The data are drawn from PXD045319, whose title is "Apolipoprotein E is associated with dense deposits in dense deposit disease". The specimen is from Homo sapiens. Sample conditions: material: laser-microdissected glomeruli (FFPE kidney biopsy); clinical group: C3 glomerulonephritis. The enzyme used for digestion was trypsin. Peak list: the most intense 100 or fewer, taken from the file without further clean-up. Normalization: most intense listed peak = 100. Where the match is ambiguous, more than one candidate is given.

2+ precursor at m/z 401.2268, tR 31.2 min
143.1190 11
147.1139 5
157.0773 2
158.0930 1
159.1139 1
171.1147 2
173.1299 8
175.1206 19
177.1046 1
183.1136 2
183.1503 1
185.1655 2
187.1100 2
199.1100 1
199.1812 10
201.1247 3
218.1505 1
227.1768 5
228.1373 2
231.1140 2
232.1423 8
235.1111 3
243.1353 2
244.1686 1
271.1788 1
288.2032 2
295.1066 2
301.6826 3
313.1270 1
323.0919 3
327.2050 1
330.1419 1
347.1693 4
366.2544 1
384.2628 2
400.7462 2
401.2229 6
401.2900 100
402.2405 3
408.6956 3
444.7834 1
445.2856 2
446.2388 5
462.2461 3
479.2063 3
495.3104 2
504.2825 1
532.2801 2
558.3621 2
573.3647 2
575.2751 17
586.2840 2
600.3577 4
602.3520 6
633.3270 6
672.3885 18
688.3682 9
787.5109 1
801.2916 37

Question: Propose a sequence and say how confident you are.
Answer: ILEVN[Deamidated]GR
Estimated confidence: probable, 95%

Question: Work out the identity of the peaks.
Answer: 158.0930 [y1-NH3] | 175.1206 [y1] | 199.1812 [a2] | 227.1768 [b2] | 232.1423 [y2] | 330.1419 [y3-NH3] | 347.1693 [y3] | 446.2388 [y4] | 688.3682 [y6]